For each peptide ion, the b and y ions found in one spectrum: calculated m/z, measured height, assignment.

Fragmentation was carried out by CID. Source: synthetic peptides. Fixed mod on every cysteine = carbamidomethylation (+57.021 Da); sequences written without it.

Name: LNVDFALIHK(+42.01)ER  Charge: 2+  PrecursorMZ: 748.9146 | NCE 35
228.134	6	b2
304.162	6	y2
327.203	3	b3
419.251	2	y6++
442.230	8	b4
454.769	2	y7++
474.267	29	y3
512.285	2	b9++
528.303	18	y8++
585.817	12	y9++
589.298	5	b5
611.326	100	y4
635.351	28	y10++
660.335	14	b6
692.373	11	y11++
724.410	59	y5
773.419	19	b7
837.494	49	y6
886.503	16	b8
908.531	40	y7
1023.562	22	b9
1055.600	38	y8
1170.627	27	y9
1193.668	9	b10
1269.695	6	y10
1322.710	11	b11

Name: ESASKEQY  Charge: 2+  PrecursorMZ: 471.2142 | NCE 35
182.081	100	y1
310.140	15	y2
363.177	15	y6++
380.677	30	b7++
439.182	30	y3
567.277	30	y4
654.309	25	y5
725.346	20	y6
760.347	15	b7

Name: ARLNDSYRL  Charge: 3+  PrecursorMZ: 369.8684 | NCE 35
132.102	2	y1
226.137	4	y3++
228.146	14	b2
269.653	18	y4++
285.653	35	b5++
288.203	20	y2
327.166	8	y5++
329.169	98	b6++
341.230	4	b3
410.701	4	b7++
440.730	6	y7++
451.266	100	y3
455.272	10	b4
488.752	12	b8++
538.298	22	y4
570.299	12	b5
653.325	2	y5

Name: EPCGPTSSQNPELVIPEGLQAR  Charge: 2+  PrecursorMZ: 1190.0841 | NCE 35
544.320	5	y5
673.363	1	y6
770.416	100	y7
883.500	47	y8
944.378	1	b9
968.510	2	y18++
982.568	9	y9
997.021	4	y19++
1058.421	4	b10
1077.036	2	y20++
1095.652	8	y10
1125.563	8	y21++
1284.516	1	b12
1321.747	23	y12
1397.600	2	b13
1435.790	8	y13
1496.669	10	b14
1563.849	3	y14
1609.753	19	b15
1650.881	4	y15
1737.913	3	y16

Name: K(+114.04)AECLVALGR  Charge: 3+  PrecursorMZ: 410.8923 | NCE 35
157.595	5	b2++
173.116	2	y3++
175.119	4	y1
208.634	9	y4++
232.140	41	y2
258.169	27	y5++
302.131	2	b4++
314.182	9	b2
345.224	84	y3
358.673	43	b5++
394.726	28	y7++
416.262	100	y4
443.225	44	b3
459.247	2	y8++
494.766	7	y9++
500.268	44	b8++
515.330	48	y5
528.779	3	b9++
603.255	13	b4
716.340	45	b5
788.445	1	y7
815.408	6	b6
886.445	3	b7

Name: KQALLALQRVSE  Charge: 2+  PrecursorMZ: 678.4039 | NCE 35
235.092	5	y2
257.161	4	b2
313.205	8	b6++
328.198	5	b3
369.747	4	b7++
433.777	2	b8++
441.282	11	b4
458.267	1	y8++
490.262	26	y4
511.827	23	b9++
514.809	3	y9++
550.327	1	y10++
554.366	30	b5
561.361	81	b10++
604.877	66	b11++
614.356	13	y11++
618.321	35	y5
625.403	22	b6
731.405	50	y6
738.487	18	b7
802.442	100	y7
866.546	14	b8
915.526	72	y8
1022.647	3	b9
1028.610	31	y9
1099.647	65	y10
1121.715	4	b10
1227.706	44	y11

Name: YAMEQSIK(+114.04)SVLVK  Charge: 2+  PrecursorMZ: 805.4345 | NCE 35
235.108	2	b2
246.181	3	y2
359.265	13	y3
366.148	3	b3
394.255	2	y6++
458.334	7	y4
494.313	2	y8++
495.191	9	b4
545.366	39	y5
558.343	6	y9++
576.771	3	b9++
623.249	21	b5
682.848	8	b11++
688.384	39	y11++
710.281	10	b6
723.903	12	y12++
732.382	10	b12++
787.504	100	y6
823.365	9	b7
900.588	20	y7
987.620	51	y8
1065.503	18	b8
1115.678	24	y9
1152.535	3	b9
1244.721	16	y10
1251.604	10	b10
1364.688	13	b11
1375.761	4	y11
1446.798	1	y12
1463.756	13	b12

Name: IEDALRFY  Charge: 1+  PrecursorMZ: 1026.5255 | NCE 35
358.161	1	b3
429.198	3	b4
485.251	2	y3
542.282	1	b5
598.335	3	y4
669.372	100	y5
698.383	22	b6
784.399	44	y6
845.452	9	b7
913.441	1	y7